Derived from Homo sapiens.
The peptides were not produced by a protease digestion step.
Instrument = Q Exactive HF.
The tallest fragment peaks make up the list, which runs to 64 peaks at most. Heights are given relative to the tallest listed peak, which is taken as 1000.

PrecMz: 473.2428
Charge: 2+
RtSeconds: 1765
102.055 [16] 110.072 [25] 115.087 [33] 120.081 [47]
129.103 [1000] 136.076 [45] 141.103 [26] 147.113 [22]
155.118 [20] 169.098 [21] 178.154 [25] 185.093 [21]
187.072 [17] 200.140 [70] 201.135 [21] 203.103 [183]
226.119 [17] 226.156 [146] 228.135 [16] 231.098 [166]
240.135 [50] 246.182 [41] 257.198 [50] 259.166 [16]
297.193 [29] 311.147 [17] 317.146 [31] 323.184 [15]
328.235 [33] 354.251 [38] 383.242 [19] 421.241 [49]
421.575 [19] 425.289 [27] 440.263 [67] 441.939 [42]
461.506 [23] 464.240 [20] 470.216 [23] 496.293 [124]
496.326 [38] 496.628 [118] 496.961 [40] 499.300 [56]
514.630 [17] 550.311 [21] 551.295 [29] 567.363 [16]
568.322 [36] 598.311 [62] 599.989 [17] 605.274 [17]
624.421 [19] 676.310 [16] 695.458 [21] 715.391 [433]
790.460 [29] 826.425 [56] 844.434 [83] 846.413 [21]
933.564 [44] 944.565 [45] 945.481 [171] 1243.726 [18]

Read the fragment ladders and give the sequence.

The precursor ion at m/z 473.2428 carries charge 2+, so its neutral mass is 944.471 Da.

Start at 19.018 (water plus a proton) and follow the y series from the C-terminus:
y2 246.182: +227.164 = a gap consistent with K + V
y3 383.242: +137.060 = H
y4 440.263: +57.021 = G
y5 568.322: +128.059 = Q
y6 715.391: +147.069 = F
y7 844.434: +129.043 = E
Remainder from the last y ion to MH+: 101.04 = T

Together the steps give TEFQGH(227.164 Da), with each open stretch written as its mass.

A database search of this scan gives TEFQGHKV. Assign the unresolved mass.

The gap of 227.164 is KV, calculated 227.163.
The peptide's calculated mass is 944.472 Da.

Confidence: 0.99
Identified fragments:
  715.391 y6
  203.103 a2
  945.481 p
  231.098 b2
  844.434 y7
  440.263 y4
  826.425 y7-H2O
  120.081 imm. F
  246.182 y2
  568.322 y5
  551.295 y5-NH3
  110.072 imm. H
  470.216 internal-FQGH
  464.240 p-H2O 2+
  383.242 y3
  102.055 imm. E
  323.184 internal-GHK